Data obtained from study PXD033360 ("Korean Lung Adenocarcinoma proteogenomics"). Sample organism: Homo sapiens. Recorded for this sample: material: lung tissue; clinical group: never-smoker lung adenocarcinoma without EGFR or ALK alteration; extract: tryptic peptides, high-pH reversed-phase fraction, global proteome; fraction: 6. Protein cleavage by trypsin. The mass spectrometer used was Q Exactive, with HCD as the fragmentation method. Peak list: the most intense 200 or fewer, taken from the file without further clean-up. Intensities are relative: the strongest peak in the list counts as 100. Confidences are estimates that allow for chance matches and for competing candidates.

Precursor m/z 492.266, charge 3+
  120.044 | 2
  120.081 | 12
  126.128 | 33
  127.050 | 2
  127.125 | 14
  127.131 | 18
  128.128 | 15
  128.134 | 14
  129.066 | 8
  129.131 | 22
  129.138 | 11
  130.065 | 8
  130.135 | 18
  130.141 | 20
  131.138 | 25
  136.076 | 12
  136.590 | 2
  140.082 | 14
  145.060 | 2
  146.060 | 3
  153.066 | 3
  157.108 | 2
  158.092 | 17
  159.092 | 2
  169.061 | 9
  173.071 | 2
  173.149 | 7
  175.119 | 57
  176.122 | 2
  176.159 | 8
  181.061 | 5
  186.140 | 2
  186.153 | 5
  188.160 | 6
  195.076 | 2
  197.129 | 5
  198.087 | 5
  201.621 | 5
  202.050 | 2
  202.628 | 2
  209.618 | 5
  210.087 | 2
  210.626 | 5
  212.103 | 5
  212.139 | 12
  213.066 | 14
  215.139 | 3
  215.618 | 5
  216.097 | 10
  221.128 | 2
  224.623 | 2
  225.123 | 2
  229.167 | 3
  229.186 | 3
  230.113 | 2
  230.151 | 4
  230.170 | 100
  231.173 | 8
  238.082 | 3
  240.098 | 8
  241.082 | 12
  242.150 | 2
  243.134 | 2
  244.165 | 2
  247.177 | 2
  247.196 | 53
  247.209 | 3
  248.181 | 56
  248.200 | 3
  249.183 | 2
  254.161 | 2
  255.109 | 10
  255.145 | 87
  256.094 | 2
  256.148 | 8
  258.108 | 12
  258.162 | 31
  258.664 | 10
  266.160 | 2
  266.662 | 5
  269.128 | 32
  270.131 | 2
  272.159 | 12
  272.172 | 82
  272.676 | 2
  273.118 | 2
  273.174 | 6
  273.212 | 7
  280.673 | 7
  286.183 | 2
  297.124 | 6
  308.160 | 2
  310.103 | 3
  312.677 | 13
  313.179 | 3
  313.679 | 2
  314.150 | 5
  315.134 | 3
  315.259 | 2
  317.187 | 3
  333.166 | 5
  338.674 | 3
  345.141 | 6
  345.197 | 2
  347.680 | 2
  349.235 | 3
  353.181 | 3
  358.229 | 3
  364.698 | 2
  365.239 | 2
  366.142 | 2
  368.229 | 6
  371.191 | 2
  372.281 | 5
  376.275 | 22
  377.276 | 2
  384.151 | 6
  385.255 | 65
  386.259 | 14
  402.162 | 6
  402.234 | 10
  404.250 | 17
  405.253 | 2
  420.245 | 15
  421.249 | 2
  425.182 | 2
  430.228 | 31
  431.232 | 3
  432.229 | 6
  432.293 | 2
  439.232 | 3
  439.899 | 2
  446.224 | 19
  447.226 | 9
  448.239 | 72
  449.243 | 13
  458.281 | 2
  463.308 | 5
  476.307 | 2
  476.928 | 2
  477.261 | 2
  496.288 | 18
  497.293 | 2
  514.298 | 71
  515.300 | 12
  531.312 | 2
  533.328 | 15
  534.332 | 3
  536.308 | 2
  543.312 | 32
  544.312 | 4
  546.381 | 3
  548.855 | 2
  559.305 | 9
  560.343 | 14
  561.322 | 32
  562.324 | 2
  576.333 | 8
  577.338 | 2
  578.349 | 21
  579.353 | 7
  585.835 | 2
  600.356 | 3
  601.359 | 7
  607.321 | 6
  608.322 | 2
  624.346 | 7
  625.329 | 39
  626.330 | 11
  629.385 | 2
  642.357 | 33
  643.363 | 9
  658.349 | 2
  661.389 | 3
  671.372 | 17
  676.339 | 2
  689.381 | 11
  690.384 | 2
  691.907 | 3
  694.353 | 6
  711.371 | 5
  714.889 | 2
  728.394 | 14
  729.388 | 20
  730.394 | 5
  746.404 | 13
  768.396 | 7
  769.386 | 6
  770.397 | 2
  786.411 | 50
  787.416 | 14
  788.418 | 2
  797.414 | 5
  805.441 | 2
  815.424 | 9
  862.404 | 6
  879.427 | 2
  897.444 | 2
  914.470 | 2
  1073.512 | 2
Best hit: [TMT6plex]-W[Dioxidation]LQGSQELPR, very likely, 90%
Formula: C62[13C]4H104N17[15N]O20 | Calculated mass: 1473.7779 Da | Explained intensity: 64% | Bond coverage: 9 of 9 | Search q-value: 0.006 | Neutral mass: 1473.776 Da | Order not fixed by the main ion series: none
Interpreted peaks: tag reporter 126.128; internal GS-18 127.050; tag reporter 127.125; tag reporter 127.131; tag reporter 128.128; tag reporter 128.134; tag reporter 129.131; tag reporter 129.138; tag reporter 130.135; tag reporter 130.141; tag reporter 131.138; y2^2 136.590; internal GS 145.060; y1-18 157.108; y1-17 158.092; Imm-W 159.092; y1 175.119; y1 13C 176.122; internal SQ-18 198.087; internal EL-28 215.139; internal SQ 216.097; internal EL-18 225.123; internal QE-28 230.113; intact tag 230.170; intact tag 13C 231.173; internal QE-18 240.098; internal LQ 242.150; internal EL 243.134; y2-18 254.161; internal QGS-18 255.109; y2-17 255.145; y2-17 13C 256.148; internal QE 258.108; y2 272.172; internal QGS 273.118; y2 13C 273.174; y5-18^2 312.677; y5-18^2 13C 313.179; internal SQE 345.141; internal QEL-18 353.181; y3-17 368.229; internal QEL 371.191; y3 385.255; y3 13C 386.259; internal GSQE 402.162; a1 420.245; a1 13C 421.249; b1 448.239; b1 13C 449.243; y4-18 496.288; y4-18 13C 497.293; y4 514.298; y4 13C 515.300; a2 533.328; a2 13C 534.332; b2-18 543.312; b2-18 13C 544.312; b2 561.322; b2 13C 562.324; y5-18 624.346; y5-17 625.329; y5-17 13C 626.330; y5 642.357; y5 13C 643.363; a3 661.389; b3-18 671.372; b3 689.381; b3 13C 690.384; y6-18 711.371; b4-18 728.394; y6 729.388; y6 13C 730.394; b4 746.404; y7-18 768.396; y7-17 769.386; y7 786.411; y7 13C 787.416; y7 13C2 788.418; b5-18 815.424; y8-17 897.444; y8 914.470; b7-17 1073.512